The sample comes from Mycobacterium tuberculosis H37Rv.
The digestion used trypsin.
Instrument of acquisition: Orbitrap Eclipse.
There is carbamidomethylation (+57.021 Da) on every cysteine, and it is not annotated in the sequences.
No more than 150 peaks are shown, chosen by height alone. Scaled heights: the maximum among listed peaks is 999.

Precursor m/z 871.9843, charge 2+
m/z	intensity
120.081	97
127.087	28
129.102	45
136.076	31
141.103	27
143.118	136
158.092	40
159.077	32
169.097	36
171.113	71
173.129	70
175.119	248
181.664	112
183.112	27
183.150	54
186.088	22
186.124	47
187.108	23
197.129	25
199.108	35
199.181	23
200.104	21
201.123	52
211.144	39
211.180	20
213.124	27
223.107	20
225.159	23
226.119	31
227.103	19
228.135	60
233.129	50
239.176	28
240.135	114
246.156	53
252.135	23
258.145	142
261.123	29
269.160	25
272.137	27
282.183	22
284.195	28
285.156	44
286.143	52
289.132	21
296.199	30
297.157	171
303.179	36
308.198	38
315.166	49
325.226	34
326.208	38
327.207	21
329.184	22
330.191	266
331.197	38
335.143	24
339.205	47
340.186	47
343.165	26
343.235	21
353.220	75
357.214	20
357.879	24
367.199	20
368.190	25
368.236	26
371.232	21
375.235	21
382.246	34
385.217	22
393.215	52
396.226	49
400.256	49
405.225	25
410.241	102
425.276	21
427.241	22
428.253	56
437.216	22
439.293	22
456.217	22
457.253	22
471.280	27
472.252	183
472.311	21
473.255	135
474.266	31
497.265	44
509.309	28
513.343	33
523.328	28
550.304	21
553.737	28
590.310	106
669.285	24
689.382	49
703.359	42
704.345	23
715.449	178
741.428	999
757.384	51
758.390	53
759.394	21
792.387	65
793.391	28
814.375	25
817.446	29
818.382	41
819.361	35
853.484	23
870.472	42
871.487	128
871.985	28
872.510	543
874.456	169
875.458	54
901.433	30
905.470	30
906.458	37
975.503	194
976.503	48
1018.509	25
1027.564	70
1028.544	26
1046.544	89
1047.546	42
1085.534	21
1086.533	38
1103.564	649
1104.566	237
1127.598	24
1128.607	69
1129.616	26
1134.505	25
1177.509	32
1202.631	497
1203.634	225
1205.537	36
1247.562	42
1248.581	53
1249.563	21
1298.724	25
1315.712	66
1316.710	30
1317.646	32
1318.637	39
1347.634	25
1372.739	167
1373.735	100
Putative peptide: GLSIGIVGATGQVGQVMR
Match confidence: 99%
Matched intensity: 40%; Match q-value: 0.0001; Organism: Mycobacterium tuberculosis; Neutral mass: 1741.954 Da
Fragment annotation:
y1 +R	175.119
y3 +VM	405.225
y5 +GQ	590.310
y6 +V	689.382
y8 +GQ	874.456
y9 +T	975.503
y10 +A	1046.544
y11 +G	1103.564
y12 +V	1202.631
y13 +I	1315.712
y14 +G	1372.739
b2 +GL	171.113
b3 +S	258.145
b4 +I	371.232
b5 +G	428.253
y1-NH3	158.092
y2-NH3	289.132
y10-H2O	1028.544
y11-NH3	1086.533
b3-H2O	240.135
b4-H2O	353.220
b5-H2O	410.241
b6-H2O	523.328
a2	143.118
a4	343.235
a5	400.256
p²⁺	871.985
internal VGA	228.135
internal IGI	284.195
internal GQV	285.156
internal VGAT	329.184
y8 M+1	875.458
y9 M+1	976.503
y10 M+1	1047.546
y11 M+1	1104.566
y12 M+1	1203.634
y13 M+1	1316.710
y14 M+1	1373.735